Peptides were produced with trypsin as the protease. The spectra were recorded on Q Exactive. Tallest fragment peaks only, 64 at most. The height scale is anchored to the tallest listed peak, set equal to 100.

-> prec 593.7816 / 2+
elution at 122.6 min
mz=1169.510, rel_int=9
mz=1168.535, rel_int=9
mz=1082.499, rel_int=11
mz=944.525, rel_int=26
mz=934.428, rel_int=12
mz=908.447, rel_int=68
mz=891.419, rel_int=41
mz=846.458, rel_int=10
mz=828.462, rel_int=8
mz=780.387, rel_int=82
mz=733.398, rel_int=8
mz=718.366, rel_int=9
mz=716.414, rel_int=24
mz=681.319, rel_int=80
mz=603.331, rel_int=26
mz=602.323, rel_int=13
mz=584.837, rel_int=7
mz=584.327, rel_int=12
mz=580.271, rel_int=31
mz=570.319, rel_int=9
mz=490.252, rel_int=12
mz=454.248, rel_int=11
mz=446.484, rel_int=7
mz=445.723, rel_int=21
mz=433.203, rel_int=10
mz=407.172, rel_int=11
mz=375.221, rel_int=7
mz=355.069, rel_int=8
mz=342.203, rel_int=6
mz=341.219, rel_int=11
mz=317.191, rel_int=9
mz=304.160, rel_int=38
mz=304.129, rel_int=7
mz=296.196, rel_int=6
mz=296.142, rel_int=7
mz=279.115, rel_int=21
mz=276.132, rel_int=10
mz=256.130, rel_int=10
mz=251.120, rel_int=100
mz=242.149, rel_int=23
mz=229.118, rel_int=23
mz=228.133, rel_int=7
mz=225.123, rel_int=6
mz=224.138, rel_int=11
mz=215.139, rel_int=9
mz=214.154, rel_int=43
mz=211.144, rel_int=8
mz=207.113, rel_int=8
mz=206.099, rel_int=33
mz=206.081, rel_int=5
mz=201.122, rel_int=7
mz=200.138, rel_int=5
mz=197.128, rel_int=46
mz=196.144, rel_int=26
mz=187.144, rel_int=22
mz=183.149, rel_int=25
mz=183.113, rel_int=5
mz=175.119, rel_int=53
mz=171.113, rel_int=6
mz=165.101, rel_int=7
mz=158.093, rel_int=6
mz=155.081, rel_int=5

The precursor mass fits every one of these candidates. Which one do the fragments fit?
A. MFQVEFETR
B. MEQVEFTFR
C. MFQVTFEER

MFQVTFEER, labeled C. Number of matched b and y ions: 6 for A, 1 for B and 9 for C.

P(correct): 0.99
Matched peaks:
158.093  y1-NH3+
175.119  y1+
183.113  int. VT-H2O
200.138  int. QV-CO
201.122  int. VT
228.133  int. QV
251.120  a2+
276.132  int. FQ
279.115  b2+
304.160  y2+
407.172  b3+
433.203  y3+
445.723  y7-H2O++
580.271  y4+
681.319  y5+
780.387  y6+
891.419  y7-NH3+
908.447  y7+
Looks chimeric with: QLVEIIDVEK, 2+, precursor 593.34. Ions: b2+ 242.149, b3+ 341.219, y3+ 375.221, y4+ 490.252, y5+ 603.331, y6+ 716.414, y8+ 944.525